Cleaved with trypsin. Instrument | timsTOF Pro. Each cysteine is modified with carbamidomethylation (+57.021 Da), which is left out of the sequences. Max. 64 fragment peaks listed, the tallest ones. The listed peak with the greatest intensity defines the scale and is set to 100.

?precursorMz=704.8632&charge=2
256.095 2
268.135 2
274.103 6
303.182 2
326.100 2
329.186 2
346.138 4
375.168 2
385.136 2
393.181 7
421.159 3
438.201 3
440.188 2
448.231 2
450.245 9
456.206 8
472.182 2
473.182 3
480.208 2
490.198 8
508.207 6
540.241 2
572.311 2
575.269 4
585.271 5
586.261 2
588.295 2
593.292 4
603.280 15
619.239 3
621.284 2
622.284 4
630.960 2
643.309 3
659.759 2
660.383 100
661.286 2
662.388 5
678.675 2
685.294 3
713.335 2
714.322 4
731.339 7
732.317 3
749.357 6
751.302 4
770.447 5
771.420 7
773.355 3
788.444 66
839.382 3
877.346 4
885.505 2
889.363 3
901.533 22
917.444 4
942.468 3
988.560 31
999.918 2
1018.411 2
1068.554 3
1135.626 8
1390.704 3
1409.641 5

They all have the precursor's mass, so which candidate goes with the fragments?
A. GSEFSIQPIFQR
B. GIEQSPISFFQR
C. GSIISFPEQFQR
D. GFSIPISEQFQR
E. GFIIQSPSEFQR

A
How many b and y ions match? 11 for A, 2 for B, 2 for C, 2 for D and 2 for E.

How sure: almost certain
Peaks accounted for:
- 256.095: b3-H2O+
- 274.103: b3+
- 303.182: y2+
- 450.245: y3+
- 480.208: a5+
- 490.198: b5-H2O+
- 508.207: b5+
- 593.292: a6+
- 603.280: b6-H2O+
- 621.284: b6+
- 660.383: y5+
- 731.339: b7-H2O+
- 732.317: b7-NH3+
- 749.357: b7+
- 771.420: y6-NH3+
- 788.444: y6+
- 901.533: y7+
- 942.468: b9-NH3+
- 988.560: y8+
- 1135.626: y9+